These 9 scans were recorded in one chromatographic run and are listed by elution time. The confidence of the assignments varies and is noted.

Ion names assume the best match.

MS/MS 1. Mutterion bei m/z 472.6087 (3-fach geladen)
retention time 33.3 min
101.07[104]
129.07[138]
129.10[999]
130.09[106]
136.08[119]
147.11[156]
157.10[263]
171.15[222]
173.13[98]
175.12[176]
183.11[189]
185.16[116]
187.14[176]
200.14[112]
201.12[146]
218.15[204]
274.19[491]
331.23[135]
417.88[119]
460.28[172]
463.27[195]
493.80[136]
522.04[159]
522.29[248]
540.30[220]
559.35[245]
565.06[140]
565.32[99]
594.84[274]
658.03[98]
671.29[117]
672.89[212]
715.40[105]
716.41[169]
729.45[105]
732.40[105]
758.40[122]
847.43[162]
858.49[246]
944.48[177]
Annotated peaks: 129.10 [y1-H2O], 130.09 [y1-NH3], 147.11 [y1], 187.14 [y3++], 559.35 [y5], 758.40 [b8]
Putative IDs:
1. TGEGTAKLVGELLK 0.75

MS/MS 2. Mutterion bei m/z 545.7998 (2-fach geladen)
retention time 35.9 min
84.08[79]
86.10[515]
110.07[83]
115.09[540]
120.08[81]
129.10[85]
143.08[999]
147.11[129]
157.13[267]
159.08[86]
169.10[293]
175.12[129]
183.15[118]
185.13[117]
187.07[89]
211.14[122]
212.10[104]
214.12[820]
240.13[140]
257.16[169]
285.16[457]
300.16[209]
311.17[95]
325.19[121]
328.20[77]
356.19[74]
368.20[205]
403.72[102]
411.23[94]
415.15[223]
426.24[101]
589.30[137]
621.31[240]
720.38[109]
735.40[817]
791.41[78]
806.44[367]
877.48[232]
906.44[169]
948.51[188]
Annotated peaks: -
Putative IDs: unassigned

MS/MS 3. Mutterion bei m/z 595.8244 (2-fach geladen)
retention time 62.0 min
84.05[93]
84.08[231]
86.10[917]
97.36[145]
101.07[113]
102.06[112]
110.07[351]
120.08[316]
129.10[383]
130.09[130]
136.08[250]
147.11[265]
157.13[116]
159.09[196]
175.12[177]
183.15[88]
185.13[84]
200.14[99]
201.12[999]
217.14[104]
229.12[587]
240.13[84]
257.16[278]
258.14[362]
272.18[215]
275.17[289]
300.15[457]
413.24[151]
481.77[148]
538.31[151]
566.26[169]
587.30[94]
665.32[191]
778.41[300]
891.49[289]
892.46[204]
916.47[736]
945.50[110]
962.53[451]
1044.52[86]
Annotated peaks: -
Putative IDs: not identified

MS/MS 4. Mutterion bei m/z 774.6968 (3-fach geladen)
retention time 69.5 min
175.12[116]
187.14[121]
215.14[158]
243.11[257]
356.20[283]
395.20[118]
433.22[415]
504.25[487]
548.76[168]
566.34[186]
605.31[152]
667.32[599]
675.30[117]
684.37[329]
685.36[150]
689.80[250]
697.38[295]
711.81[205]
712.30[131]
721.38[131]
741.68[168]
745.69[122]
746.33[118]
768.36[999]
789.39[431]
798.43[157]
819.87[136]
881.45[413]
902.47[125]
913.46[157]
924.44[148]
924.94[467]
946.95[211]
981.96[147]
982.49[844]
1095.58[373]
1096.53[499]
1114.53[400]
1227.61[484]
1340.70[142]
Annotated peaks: -
Putative IDs: unknown

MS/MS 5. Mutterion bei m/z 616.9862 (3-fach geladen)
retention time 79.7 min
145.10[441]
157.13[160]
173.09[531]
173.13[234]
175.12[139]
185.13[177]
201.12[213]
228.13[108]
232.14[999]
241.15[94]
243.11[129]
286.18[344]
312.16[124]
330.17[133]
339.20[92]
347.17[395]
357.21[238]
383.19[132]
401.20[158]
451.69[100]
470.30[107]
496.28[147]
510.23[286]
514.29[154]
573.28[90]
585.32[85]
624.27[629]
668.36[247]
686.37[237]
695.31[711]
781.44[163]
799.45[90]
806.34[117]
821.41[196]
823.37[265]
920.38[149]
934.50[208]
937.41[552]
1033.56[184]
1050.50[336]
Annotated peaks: 157.13 [a2], 175.12 [y1], 185.13 [b2], 232.14 [y2], 347.17 [y3], 585.32 [b6]
Putative IDs:
1. ALSALEEDGLLSRFDGR 0.60
Apparently also in the isolation window: TAIALDTILNQANYNGR [z=3] - 173.09 [b2], 286.18 [b3], 357.21 [b4], 470.30 [b5], 686.37 [b7], 799.45 [b8]

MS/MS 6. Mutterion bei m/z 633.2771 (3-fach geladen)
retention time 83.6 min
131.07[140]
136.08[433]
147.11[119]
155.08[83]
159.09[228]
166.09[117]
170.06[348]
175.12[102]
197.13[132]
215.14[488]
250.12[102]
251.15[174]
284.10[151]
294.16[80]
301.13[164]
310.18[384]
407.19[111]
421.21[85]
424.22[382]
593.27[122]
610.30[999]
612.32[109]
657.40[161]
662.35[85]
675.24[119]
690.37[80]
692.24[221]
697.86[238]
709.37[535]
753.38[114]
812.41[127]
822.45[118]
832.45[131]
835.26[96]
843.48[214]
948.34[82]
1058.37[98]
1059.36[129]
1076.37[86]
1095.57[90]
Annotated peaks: -
Putative IDs: no peptide assigned

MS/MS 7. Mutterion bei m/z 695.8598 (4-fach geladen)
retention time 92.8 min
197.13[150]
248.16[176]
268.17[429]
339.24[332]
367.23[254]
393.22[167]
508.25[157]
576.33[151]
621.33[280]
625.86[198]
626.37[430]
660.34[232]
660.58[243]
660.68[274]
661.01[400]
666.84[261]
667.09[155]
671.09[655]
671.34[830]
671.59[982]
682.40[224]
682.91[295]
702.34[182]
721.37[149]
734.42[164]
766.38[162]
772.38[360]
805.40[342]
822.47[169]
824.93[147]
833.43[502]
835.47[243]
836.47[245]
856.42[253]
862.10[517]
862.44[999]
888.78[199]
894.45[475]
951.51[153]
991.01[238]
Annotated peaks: -
Putative IDs: not identified
Several fragments fit a peptide of similar m/z: KAERPVIVSGGGVIYSGAEATLLDFAR [z=4] - 393.22 [y3], 508.25 [y4], 621.33 [y5], 734.42 [y6], 835.47 [y7]

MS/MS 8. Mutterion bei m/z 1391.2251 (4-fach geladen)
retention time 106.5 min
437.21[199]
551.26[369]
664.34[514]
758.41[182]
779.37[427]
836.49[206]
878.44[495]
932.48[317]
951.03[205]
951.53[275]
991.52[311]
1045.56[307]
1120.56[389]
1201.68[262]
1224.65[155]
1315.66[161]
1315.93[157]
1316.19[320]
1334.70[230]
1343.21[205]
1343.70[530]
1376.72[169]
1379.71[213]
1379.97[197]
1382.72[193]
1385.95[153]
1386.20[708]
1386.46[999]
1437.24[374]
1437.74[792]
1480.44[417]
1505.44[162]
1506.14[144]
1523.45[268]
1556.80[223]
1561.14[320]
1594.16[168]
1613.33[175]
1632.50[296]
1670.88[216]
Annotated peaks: -
Putative IDs: no confident match

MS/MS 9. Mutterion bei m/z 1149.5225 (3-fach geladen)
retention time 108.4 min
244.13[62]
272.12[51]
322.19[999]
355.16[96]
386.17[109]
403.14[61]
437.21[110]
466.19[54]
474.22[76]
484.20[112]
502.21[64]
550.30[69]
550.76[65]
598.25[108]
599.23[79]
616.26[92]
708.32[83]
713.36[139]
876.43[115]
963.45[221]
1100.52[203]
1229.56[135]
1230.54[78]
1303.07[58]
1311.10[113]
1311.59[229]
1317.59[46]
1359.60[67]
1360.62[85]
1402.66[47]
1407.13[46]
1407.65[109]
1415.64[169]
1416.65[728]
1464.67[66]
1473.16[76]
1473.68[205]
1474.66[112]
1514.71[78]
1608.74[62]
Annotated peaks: -
Putative IDs: unassigned

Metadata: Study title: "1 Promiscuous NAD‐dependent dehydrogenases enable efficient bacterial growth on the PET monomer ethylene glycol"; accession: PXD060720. Species: Paracoccus denitrificans SD1. The sample: material: cells. Digestion was done with trypsin. Tandem mass spectra were obtained on Orbitrap Exploris 480 by means of HCD fragmentation.